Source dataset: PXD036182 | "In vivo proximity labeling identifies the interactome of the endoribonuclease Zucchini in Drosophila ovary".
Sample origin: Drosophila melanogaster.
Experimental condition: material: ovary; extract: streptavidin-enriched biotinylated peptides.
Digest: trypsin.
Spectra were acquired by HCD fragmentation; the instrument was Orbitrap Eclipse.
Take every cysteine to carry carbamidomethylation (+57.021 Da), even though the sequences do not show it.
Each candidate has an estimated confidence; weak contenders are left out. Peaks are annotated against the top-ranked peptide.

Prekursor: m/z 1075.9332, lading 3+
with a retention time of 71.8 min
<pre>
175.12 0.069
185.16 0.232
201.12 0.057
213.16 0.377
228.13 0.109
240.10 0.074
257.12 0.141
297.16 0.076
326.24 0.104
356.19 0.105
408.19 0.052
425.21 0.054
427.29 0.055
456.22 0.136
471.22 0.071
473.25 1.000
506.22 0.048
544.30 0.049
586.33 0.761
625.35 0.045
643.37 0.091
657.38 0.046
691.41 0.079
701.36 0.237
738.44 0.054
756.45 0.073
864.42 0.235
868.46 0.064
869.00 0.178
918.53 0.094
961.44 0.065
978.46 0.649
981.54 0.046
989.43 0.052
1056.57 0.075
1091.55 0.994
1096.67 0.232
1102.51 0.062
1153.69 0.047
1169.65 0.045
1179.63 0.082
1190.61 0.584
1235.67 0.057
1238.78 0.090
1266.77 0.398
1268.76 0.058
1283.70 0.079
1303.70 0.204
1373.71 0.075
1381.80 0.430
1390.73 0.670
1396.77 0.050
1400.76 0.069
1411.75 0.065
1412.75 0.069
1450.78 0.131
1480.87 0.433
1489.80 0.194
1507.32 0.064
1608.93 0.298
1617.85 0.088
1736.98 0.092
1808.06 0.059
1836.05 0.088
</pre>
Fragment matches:
| m/z | ion |
|---|---|
| 175.12 | y1 +R |
| 473.25 | y4 +PSN |
| 586.33 | y5 +L |
| 701.36 | y6 +D |
| 864.42 | y7 +Y |
| 978.46 | y8 +N |
| 1091.55 | y9 +I |
| 1190.61 | y10 +V |
| 1303.70 | y11 +L |
| 1390.73 | y12 +S |
| 1489.80 | y13 +V |
| 1617.85 | y14 +Q |
| 1235.67 | y22(2+) |
| 1450.78 | y26(2+) |
| 1507.32 | y27(2+) +I |
| 213.16 | b2 +VL |
| 326.24 | b3 +I |
| 427.29 | b4 +T |
| 643.37 | b6 +TD |
| 756.45 | b7 +L |
| 1096.67 | b10 +LAR |
| 1153.69 | b11 +G |
| 1266.77 | b12 +I |
| 1381.80 | b13 +D |
| 691.41 | b13(2+) |
| 1480.87 | b14 +V |
| 1608.93 | b15 +Q |
| 1736.98 | b16 +Q |
| 869.00 | b16(2+) |
| 1836.05 | b17 +V |
| 918.53 | b17(2+) |
| 456.22 | y4-NH3 |
| 961.44 | y8-NH3 |
| 1373.71 | y12-NH3 |
| 1056.57 | y19-H2O(2+) |
| 1283.70 | y23-NH3(2+) |
| 625.35 | b6-H2O |
| 738.44 | b7-H2O |
| 185.16 | a2 |
| 1238.78 | a12 |
| 1808.06 | a17 |
| 201.12 | int(SL) |
| 228.13 | int(VQ) |
| 257.12 | int(QQ) |
| 356.19 | int(VQQ) |
| 471.22 | int(DVQQ) |
| 506.22 | int(INYD) |
Candidate sequences: {"VLITTDLLARGIDVQQVSLVINYDLPSNR": "almost certain"}
Mods: none
Molecular formula: C143H241N39O45
Error: +0.3 ppm
Matched intensity: 91%
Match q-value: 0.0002
Measured neutral mass: 3224.778 Da
Order not shown by the fragments: V1-L2, T5-D6, L8-R10, P26-N28